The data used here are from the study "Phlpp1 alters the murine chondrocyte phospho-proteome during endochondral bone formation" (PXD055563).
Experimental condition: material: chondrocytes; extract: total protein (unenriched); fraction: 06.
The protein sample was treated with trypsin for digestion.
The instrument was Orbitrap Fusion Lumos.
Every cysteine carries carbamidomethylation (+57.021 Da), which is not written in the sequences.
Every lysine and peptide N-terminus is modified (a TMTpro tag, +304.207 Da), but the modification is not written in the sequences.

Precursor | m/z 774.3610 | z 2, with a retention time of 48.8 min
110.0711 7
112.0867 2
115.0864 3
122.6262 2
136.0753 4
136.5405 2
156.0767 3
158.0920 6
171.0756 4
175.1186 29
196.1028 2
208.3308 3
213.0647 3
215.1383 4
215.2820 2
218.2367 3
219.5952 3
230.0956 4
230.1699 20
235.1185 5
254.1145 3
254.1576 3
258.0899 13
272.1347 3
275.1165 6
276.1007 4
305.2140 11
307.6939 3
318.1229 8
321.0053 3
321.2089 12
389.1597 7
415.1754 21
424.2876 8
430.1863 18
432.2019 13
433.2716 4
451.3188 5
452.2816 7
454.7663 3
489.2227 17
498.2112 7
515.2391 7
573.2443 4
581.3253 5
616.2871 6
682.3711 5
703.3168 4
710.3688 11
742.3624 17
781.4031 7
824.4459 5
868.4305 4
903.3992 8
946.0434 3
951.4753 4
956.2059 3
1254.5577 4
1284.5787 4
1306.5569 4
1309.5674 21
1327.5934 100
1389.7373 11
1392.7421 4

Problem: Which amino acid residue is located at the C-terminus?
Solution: R = arginine.

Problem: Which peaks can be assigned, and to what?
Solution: y1 +R at 175.1186; y3 +PC at 432.2019; b1 +F at 452.2816; b2 +E at 581.3253; b3 +E at 710.3688; b4 +A at 781.4031; b5 +S at 868.4305; y1-NH3 at 158.0920; y2-NH3 at 318.1229; y3-NH3 at 415.1754; y4-CH4SO at 515.2391; y5-CH4SO at 616.2871; y6-CH4SO at 703.3168; y8-CH4SO at 903.3992; b6-H2O at 951.4753; a1 at 424.2876; a3 at 682.3711; prec-CH4SO^2 at 742.3624; imm(R-NH3) at 112.0867; cleaved tag at 305.2140

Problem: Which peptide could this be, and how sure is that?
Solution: FEEASTM(ox)PCR - 99%

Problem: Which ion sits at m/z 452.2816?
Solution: m/z 452.2816 = b1; the first residue (F), charge 1+.